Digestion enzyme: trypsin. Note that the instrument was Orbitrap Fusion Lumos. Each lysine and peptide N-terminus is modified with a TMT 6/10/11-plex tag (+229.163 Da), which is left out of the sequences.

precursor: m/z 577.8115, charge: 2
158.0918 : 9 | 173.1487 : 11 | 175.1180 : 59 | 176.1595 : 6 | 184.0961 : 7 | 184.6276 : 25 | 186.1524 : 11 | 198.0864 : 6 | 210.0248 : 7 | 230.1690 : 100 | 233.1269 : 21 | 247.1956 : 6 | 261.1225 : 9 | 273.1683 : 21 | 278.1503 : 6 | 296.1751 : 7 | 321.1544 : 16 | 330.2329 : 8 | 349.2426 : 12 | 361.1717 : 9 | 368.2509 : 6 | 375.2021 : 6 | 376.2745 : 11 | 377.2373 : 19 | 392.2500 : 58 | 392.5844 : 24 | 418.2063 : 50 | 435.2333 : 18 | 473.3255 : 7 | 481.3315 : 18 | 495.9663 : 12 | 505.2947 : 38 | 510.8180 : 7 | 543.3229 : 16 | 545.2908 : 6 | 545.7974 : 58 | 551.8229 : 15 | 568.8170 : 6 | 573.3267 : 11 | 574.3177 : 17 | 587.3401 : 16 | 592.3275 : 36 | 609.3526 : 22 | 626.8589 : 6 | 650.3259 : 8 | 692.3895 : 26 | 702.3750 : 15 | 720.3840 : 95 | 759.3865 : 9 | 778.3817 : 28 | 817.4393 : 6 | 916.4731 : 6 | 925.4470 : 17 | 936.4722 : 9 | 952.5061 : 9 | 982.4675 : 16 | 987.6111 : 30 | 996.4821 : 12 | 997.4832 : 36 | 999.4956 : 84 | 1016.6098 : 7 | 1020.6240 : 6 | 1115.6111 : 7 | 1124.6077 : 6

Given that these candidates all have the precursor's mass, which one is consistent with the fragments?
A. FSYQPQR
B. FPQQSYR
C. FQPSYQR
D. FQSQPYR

FQSQPYR, option D. How many b and y ions match? 3 for A, 4 for B, 5 for C and 9 for D.

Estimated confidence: firm
Fragment matches: 175.1180 is y1+, 435.2333 is y3+, 650.3259 is y5+, 778.3817 is y6+, 377.2373 is b1+, 505.2947 is b2+, 592.3275 is b3+, 720.3840 is b4+, 817.4393 is b5+, 158.0918 is y1-NH3+, 321.1544 is y2-NH3+, 418.2063 is y3-NH3+, 574.3177 is b3-H2O+, 702.3750 is b4-H2O+, 349.2426 is a1+, 692.3895 is a4+, 230.1690 is cleaved tag